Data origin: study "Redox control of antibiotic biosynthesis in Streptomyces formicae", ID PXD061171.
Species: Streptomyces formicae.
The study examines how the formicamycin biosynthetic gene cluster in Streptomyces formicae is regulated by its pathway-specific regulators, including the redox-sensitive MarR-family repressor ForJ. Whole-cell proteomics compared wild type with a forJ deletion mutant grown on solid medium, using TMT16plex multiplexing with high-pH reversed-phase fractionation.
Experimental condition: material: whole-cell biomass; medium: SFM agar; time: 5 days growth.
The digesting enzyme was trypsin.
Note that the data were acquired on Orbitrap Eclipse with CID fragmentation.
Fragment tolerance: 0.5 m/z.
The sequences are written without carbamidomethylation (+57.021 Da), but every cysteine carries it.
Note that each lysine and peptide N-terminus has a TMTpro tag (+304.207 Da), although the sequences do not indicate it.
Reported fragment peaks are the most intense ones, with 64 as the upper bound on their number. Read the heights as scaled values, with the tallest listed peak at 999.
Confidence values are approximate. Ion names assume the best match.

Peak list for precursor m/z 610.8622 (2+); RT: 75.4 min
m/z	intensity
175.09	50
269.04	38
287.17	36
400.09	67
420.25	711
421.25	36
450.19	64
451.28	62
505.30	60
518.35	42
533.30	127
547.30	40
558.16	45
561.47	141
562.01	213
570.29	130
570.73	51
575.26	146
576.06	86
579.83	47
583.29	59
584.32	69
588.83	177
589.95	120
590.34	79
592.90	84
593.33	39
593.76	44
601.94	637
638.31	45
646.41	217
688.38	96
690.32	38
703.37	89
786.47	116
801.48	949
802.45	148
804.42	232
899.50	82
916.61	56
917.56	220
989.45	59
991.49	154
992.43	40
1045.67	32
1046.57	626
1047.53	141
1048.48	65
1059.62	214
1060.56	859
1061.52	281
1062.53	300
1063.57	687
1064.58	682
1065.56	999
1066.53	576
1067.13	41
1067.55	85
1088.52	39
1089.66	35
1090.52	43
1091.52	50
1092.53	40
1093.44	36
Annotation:
y1 175.09
y4 518.35
y5 575.26
y6 688.38
y7 801.48
b1 420.25
b2 533.30
b3 646.41
b4 703.37
b5 804.42
b6 917.56
b7 1046.57
y2-NH3 287.17
b5-H2O 786.47
b6-H2O 899.50
a2 505.30
prec-H2O^2+ 601.94
b1 isotope 421.25
y7 isotope 802.45
b7 isotope 1047.53
Top candidate: DLLGTLER (confidence 0.99)
Calculated mass: 1219.7097 Da
Precursor mass error: +0.1 ppm
Share of listed intensity explained: 40%
Bond coverage: 7 of 7
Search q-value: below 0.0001
Precursor neutral mass: 1219.710 Da
Residues whose order the peaks leave open: none